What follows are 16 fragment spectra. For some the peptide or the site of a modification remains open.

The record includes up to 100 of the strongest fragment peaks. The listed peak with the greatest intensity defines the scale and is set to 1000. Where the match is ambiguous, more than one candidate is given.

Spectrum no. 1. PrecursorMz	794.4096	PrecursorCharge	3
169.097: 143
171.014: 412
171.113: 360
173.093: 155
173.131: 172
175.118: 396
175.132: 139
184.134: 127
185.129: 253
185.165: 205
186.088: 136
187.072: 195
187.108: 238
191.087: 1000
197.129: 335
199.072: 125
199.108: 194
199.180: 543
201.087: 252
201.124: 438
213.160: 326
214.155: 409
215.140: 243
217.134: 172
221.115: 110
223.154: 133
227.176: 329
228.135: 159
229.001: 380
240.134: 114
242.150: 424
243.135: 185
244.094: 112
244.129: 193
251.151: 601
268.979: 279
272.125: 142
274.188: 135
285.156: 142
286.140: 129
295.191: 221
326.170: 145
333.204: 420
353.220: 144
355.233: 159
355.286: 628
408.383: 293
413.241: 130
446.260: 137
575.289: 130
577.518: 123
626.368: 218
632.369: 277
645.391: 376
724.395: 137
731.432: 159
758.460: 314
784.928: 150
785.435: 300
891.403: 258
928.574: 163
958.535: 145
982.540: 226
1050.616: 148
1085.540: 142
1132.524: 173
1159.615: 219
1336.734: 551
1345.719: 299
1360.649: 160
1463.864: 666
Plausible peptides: no peptide assigned
Neutral mass: 2380.207 Da

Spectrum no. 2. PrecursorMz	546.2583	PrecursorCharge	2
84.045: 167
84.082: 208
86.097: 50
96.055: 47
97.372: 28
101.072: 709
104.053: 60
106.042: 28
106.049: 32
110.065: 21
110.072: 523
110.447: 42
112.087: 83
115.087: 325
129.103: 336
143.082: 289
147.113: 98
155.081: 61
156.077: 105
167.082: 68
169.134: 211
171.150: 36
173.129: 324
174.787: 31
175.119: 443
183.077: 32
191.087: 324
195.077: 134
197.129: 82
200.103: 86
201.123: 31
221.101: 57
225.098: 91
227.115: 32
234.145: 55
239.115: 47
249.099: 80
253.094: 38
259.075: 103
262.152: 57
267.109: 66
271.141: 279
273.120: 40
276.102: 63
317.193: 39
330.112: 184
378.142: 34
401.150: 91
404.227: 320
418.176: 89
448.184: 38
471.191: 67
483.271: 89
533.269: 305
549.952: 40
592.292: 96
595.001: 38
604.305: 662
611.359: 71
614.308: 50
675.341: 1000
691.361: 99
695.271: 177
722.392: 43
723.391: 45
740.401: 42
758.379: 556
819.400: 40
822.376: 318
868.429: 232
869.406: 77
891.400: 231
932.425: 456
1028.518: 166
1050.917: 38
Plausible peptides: not identified
Neutral mass: 1090.502 Da

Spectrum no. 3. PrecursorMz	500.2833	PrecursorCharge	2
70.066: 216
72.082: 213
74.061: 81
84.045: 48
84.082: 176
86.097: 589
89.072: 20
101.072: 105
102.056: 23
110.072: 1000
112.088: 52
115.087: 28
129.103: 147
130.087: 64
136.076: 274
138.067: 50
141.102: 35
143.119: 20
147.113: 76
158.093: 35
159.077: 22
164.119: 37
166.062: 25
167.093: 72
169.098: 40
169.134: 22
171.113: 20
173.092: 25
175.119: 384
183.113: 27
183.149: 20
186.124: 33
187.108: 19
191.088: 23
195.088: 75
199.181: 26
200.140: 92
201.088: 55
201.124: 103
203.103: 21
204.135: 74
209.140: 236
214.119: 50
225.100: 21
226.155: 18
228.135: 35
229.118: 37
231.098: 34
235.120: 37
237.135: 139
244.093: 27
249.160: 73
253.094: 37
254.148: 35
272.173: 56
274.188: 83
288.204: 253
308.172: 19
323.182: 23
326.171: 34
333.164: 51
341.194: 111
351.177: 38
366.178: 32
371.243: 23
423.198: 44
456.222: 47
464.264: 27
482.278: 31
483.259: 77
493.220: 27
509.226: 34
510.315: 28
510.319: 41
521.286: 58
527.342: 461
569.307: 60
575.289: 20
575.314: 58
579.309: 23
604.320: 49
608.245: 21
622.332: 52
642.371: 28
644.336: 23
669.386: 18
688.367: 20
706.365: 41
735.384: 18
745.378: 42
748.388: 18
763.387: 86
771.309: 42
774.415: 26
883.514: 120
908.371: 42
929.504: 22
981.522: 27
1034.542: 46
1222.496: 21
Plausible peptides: none found
Neutral mass: 998.552 Da

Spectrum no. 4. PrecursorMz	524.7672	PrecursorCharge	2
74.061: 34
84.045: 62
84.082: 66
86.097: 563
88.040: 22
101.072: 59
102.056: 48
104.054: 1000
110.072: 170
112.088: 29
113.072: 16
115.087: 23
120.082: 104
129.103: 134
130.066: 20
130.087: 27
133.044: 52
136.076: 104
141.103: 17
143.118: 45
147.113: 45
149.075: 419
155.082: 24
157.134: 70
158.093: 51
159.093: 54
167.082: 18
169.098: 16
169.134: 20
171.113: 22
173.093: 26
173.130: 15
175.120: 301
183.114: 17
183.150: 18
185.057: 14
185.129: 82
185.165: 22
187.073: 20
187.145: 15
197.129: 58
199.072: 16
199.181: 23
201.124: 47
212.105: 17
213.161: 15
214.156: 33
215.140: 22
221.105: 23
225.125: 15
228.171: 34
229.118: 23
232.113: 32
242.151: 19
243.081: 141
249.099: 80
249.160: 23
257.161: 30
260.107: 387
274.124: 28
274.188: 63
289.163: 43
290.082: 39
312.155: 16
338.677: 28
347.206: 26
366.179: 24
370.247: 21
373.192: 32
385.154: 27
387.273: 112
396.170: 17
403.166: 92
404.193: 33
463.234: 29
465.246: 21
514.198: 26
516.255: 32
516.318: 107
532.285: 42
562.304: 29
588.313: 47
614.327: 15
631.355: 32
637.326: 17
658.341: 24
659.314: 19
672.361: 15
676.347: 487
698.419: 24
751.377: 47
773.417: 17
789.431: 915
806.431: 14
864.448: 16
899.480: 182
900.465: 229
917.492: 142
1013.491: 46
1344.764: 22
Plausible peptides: no confident match
Neutral mass: 1047.520 Da

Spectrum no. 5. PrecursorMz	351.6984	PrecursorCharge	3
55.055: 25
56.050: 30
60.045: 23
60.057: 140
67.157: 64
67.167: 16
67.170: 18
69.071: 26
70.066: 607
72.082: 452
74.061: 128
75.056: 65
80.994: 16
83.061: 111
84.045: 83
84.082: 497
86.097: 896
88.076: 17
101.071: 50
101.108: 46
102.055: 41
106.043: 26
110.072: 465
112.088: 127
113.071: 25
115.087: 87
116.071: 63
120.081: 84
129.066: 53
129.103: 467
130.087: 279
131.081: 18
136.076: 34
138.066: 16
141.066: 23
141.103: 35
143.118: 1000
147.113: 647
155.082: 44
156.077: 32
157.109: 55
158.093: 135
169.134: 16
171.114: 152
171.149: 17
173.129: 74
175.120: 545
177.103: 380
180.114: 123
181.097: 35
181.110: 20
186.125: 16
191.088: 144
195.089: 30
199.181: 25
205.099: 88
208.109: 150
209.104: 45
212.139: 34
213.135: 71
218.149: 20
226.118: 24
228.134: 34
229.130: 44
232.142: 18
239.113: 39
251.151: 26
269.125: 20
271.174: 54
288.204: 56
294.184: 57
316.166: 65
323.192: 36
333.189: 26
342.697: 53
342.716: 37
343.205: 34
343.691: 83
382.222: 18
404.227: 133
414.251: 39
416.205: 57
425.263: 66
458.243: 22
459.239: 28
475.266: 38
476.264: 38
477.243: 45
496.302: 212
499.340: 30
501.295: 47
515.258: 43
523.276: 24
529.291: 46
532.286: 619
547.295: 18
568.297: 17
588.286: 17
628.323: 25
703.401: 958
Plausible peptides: not identified
Neutral mass: 1052.073 Da

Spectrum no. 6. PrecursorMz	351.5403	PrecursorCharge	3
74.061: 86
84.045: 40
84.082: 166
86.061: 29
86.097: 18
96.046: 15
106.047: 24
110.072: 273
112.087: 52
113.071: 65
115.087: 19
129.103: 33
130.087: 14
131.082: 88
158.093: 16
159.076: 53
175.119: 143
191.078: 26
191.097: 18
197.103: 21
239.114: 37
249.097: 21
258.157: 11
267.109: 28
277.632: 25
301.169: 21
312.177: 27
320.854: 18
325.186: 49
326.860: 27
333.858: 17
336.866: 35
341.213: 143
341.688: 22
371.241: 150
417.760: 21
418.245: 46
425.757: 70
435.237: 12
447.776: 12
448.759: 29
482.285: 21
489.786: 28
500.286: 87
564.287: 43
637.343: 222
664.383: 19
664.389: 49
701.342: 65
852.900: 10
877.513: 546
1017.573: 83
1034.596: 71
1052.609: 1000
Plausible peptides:
1. GTGRPGRPVR (60%)
Neutral mass: 1051.599 Da
Marked peaks: imm. T 74.061, imm. R-NH3 112.087, a2 131.082, y1-NH3 158.093, b2 159.076, y1 175.119, y6++ 341.213, b7++ 341.688, y3 371.241, y8++ 447.776, y9-NH3++ 489.786, y6-NH3 664.389, y8-NH3 877.513, prec 1052.609

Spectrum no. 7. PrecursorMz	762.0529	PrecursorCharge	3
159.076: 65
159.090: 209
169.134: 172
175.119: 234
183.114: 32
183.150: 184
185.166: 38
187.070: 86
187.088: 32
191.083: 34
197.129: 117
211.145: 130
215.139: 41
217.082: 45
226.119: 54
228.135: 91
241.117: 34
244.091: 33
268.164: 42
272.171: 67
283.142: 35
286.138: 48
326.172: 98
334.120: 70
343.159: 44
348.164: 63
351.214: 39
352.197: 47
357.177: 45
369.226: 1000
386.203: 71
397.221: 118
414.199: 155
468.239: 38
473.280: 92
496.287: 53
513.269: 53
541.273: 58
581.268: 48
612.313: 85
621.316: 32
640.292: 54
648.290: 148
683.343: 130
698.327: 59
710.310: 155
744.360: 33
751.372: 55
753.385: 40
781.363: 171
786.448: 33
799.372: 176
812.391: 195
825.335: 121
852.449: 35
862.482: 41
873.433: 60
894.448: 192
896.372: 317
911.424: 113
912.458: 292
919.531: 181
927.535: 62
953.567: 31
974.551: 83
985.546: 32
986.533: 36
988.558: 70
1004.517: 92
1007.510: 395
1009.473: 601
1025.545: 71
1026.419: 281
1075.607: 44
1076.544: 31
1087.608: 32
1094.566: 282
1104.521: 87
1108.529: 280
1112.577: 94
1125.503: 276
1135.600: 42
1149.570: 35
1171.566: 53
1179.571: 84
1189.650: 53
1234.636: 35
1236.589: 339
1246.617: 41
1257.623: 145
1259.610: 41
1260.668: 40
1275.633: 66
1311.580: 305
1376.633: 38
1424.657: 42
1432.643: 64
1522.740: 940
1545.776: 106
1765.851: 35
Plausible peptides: none found
Neutral mass: 2283.137 Da

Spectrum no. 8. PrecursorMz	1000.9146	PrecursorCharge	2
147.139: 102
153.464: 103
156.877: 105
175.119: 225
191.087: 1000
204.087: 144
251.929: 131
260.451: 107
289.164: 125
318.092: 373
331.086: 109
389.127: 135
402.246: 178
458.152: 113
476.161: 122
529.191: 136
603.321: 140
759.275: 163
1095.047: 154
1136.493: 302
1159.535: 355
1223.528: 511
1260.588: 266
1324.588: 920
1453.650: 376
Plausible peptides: none found
Neutral mass: 1999.815 Da

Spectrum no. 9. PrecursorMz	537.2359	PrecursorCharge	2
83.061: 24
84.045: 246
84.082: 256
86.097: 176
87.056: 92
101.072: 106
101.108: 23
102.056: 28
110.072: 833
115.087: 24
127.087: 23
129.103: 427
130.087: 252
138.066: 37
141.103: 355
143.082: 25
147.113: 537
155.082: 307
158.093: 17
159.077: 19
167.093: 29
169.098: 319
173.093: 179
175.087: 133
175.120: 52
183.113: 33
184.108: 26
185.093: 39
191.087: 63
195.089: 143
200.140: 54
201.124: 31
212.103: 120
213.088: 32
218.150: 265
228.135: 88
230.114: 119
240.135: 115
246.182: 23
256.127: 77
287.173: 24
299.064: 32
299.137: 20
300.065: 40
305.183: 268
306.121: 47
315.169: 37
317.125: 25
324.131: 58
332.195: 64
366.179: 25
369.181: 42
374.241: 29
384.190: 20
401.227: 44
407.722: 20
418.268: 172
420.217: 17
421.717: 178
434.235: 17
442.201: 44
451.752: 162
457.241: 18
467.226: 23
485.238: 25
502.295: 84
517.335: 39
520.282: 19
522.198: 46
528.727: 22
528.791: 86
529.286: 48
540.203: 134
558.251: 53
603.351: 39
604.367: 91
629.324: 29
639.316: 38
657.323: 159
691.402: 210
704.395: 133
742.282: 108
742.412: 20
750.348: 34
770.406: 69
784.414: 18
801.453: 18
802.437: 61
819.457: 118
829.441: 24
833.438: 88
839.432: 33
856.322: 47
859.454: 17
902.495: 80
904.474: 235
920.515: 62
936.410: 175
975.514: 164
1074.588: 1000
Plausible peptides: no reliable match
Neutral mass: 1072.457 Da

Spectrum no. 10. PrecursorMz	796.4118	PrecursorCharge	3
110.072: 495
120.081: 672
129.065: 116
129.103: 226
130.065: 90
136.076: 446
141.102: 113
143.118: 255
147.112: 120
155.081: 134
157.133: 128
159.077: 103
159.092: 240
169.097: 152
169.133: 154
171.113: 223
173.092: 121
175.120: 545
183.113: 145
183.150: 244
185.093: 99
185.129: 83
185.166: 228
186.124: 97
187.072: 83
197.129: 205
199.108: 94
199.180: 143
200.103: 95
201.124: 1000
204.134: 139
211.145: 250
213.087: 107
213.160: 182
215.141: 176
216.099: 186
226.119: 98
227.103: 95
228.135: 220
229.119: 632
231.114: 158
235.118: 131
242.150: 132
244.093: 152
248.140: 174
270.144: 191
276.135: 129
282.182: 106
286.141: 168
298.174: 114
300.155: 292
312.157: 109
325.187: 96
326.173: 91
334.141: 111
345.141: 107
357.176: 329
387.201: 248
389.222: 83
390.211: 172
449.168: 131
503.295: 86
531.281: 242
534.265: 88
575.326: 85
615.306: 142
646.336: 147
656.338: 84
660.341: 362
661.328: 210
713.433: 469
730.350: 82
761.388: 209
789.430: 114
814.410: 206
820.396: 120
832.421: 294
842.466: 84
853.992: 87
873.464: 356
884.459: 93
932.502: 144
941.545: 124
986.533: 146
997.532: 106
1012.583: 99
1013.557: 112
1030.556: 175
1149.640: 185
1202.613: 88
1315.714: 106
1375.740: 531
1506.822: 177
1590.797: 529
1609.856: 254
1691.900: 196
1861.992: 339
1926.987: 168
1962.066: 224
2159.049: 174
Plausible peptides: none found
Neutral mass: 2386.214 Da

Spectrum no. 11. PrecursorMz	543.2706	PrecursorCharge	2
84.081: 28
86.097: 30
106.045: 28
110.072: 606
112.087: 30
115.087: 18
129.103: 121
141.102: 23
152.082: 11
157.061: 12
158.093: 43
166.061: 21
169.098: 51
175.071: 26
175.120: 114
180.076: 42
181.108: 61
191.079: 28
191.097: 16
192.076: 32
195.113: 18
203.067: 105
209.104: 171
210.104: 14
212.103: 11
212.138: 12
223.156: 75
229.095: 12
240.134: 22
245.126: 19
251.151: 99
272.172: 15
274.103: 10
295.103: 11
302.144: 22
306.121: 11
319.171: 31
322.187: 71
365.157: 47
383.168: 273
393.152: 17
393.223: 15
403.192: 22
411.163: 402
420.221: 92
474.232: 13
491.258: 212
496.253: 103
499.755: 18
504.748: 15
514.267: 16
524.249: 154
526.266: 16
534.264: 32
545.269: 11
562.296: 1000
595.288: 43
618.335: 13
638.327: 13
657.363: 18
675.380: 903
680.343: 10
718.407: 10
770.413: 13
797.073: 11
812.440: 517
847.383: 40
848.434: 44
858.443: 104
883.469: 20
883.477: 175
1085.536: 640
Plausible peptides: unidentified
Neutral mass: 1084.527 Da

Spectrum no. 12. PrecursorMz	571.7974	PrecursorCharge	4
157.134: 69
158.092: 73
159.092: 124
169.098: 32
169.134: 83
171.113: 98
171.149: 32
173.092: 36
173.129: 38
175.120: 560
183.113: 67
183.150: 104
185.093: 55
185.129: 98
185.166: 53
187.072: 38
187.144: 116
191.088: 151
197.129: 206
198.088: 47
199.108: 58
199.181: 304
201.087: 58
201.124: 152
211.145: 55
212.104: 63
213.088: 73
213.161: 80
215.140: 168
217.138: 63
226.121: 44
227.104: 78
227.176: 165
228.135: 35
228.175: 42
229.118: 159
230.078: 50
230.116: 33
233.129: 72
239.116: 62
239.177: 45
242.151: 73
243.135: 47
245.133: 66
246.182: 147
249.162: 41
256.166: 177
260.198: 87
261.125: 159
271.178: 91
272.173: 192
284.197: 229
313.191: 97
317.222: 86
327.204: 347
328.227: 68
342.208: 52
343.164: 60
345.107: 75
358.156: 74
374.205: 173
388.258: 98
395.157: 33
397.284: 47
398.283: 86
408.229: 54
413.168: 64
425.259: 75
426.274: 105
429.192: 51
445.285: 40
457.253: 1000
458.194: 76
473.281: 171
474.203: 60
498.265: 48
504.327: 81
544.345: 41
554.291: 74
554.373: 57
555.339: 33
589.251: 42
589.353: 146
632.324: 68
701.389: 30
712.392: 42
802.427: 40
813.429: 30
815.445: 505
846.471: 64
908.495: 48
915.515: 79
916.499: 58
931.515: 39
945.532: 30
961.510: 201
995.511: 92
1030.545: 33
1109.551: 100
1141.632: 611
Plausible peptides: unassigned
Neutral mass: 2283.160 Da

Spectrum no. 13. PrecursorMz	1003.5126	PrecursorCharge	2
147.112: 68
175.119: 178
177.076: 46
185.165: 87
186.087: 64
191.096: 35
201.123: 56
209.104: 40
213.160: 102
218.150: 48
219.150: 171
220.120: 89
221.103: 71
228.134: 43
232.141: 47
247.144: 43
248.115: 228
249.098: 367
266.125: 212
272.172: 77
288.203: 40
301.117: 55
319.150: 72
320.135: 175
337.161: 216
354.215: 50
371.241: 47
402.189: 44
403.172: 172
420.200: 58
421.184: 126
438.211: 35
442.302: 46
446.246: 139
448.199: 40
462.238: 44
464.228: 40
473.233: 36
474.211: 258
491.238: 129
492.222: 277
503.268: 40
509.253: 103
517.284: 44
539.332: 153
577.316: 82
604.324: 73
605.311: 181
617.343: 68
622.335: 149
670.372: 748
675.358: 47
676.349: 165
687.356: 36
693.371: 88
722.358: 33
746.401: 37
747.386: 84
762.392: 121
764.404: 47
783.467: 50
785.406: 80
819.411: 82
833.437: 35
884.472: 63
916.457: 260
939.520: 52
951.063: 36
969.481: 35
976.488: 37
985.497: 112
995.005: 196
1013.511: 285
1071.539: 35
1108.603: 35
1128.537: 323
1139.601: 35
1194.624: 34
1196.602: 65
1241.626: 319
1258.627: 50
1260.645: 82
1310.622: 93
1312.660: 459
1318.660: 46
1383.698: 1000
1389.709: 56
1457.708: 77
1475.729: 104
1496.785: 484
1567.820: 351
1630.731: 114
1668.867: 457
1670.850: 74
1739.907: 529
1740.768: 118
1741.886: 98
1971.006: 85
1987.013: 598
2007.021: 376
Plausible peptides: no peptide assigned
Neutral mass: 2005.011 Da

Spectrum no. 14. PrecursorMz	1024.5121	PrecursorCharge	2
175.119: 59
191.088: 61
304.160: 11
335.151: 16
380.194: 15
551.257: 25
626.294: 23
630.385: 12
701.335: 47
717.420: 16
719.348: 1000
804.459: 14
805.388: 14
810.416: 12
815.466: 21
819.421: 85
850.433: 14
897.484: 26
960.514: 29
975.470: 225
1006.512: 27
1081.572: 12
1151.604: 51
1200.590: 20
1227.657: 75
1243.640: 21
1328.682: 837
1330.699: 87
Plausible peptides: none found
Neutral mass: 2047.010 Da

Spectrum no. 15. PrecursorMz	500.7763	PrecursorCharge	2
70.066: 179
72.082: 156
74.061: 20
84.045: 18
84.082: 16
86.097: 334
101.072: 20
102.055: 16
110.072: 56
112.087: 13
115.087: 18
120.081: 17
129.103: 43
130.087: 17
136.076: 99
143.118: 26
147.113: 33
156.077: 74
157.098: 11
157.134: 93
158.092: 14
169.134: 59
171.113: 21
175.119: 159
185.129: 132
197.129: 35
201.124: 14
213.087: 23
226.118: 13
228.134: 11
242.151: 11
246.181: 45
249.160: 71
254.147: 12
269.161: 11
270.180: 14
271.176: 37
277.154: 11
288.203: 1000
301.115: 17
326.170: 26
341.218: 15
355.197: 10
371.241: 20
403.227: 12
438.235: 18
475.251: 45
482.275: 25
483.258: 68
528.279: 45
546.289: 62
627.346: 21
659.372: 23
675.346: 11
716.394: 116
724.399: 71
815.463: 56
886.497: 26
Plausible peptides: unidentified
Neutral mass: 999.538 Da

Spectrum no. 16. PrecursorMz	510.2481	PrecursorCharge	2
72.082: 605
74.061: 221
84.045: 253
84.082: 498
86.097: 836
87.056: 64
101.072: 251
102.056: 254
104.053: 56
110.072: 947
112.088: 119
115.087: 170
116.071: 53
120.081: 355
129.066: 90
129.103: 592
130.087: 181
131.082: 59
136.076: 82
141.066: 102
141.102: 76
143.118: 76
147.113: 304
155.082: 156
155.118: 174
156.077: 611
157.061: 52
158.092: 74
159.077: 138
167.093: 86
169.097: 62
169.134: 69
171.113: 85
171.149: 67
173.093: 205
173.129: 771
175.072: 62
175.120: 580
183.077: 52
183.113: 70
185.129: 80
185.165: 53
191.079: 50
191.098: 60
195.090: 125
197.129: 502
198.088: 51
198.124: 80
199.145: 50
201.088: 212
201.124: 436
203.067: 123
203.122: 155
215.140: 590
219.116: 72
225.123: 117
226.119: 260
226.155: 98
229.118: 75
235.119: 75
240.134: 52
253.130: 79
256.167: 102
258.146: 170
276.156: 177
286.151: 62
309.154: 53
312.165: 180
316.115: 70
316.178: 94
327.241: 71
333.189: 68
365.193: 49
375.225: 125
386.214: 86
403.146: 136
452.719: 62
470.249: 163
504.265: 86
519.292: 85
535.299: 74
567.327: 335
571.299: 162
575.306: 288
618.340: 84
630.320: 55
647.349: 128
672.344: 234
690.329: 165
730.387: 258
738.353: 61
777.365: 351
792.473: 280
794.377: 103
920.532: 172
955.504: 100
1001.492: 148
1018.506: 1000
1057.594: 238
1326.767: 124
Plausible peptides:
1. ELSDAEVEK (90%)
Formula: C42H70N10O19 | Theoretical neutral mass: 1018.4819 Da | Neutral mass: 1018.482 Da | Stretches of unproven order: E1-L2
Marked peaks: imm. V 72.082, imm. E-H2O 84.045, imm. K-NH3 84.082, imm. L/I 86.097, a1 102.056, y1-H2O 129.103, y1-NH3 130.087, y1 147.113, a2 215.140, b2-H2O 225.123, y2-H2O 258.146, y2 276.156, internal DAE 316.115, y3 375.225, internal SDAE 403.146, y4 504.265, y5 575.306, y6 690.329, y7 777.365

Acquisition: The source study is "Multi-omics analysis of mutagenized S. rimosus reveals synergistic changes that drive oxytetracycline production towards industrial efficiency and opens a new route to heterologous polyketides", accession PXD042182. The sample was sourced from Streptomyces rimosus subsp. rimosus. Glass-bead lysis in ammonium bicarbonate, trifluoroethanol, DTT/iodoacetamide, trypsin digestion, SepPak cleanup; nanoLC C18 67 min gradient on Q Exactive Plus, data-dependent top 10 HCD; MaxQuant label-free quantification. Digestion enzyme: trypsin. These are deconvoluted peaks, so an ion of higher charge, the precursor included, can appear at its 1+ m/z.